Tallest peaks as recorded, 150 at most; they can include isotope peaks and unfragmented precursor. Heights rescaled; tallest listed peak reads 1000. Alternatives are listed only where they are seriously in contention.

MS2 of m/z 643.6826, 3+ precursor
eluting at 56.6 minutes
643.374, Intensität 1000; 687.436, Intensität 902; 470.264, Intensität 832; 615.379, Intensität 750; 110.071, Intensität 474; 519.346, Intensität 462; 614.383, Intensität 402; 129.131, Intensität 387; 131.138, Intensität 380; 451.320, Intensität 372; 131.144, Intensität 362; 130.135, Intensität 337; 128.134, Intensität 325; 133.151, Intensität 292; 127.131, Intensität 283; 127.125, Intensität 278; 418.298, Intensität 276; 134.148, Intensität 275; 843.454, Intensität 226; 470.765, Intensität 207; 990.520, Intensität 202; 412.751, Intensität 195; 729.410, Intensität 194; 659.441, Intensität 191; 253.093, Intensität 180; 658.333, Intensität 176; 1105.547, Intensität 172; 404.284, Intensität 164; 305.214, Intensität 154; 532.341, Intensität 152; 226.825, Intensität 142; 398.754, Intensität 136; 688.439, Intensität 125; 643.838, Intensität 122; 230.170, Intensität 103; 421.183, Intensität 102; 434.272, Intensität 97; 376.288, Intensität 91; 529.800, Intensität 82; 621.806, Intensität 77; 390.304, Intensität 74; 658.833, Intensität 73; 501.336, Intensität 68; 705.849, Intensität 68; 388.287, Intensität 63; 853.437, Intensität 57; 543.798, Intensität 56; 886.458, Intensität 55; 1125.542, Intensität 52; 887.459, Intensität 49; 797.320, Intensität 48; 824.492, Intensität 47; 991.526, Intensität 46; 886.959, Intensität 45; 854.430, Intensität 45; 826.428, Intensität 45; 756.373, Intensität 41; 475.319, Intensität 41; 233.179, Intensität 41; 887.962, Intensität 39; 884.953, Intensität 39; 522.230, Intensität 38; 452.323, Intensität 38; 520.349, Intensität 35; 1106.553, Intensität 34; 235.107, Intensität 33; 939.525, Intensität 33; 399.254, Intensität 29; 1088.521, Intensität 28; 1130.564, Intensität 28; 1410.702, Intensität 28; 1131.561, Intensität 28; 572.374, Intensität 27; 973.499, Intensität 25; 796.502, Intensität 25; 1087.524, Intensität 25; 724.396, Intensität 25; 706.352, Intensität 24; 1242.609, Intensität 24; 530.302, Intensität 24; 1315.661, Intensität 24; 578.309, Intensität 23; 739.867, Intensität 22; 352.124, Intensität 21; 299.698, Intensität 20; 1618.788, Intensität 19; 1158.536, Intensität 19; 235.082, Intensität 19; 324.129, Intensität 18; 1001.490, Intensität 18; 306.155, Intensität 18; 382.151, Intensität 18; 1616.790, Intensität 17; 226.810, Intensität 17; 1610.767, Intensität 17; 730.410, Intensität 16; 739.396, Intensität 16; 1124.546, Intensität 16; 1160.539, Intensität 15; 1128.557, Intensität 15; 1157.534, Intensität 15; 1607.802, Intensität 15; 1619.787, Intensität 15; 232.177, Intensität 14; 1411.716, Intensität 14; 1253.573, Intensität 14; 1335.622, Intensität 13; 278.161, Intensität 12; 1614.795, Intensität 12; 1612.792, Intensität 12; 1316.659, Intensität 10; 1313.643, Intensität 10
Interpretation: (tmtpro)-ITPAHDFNDYK(tmtpro) - firm
Elemental formula: C76[13C]14H135N17[15N]4O25
Calculated monoisotopic mass: 1928.0289 Da
Precursor mass error: -1.5 ppm
Share of listed intensity explained: 71%
Protein match: Valine--tRNA ligase (valS, Q6MQK8)
Protein positions: 277-287
Fragment annotation:
m/z 451.320: y(1) +K(tmtpro)
m/z 614.383: y(2) +Y
m/z 729.410: y(3) +D
m/z 843.454: y(4) +N
m/z 990.520: y(5) +F
m/z 1105.547: y(6) +D
m/z 1242.609: y(7) +H
m/z 621.806: y(7)++
m/z 1313.643: y(8) +A
m/z 1410.702: y(9) +P
m/z 705.849: y(9)++
m/z 756.373: y(10)++ +T
m/z 418.298: b(1) +(tmtpro)-I
m/z 519.346: b(2) +T
m/z 687.436: b(4) +PA
m/z 824.492: b(5) +H
m/z 412.751: b(5)++
m/z 939.525: b(6) +D
m/z 470.264: b(6)++
m/z 543.798: b(7)++ +F
m/z 1315.661: b(9) +ND
m/z 658.333: b(9)++
m/z 739.867: b(10)++ +Y
m/z 826.428: y(4)-NH3
m/z 973.499: y(5)-NH3
m/z 1088.521: y(6)-NH3
m/z 501.336: b(2)-H2O
m/z 390.304: a(1)
m/z 659.441: a(4)
m/z 796.502: a(5)
m/z 253.093: int HD
m/z 306.155: int PAH
m/z 324.129: int AHD
m/z 421.183: int PAHD
m/z 110.071: imm H
m/z 305.214: intact tag
m/z 127.125: reporter
m/z 127.131: reporter
m/z 128.134: reporter
m/z 129.131: reporter
m/z 130.135: reporter
m/z 131.138: reporter
m/z 131.144: reporter
m/z 133.151: reporter
m/z 134.148: reporter
m/z 452.323: y(1) M+1
m/z 470.765: b(6)++ M+1
m/z 520.349: b(2) M+1
m/z 658.833: b(9)++ M+1
m/z 688.439: b(4) M+1
m/z 706.352: y(9)++ M+1
m/z 730.410: y(3) M+1
m/z 991.526: y(5) M+1
m/z 1106.553: y(6) M+1
m/z 1316.659: b(9) M+1
m/z 1411.716: y(9) M+1

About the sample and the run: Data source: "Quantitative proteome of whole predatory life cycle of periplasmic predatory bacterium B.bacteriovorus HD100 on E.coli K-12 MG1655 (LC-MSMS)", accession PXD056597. Species sampled: Bdellovibrio bacteriovorus HD100. The sample: strain: HD100 and K-12 MG1655; material: cell pellet; genotype: wild type; medium: Ca/HEPES buffer. Protease for the digest: trypsin. Acquisition instrument: Orbitrap Fusion Lumos.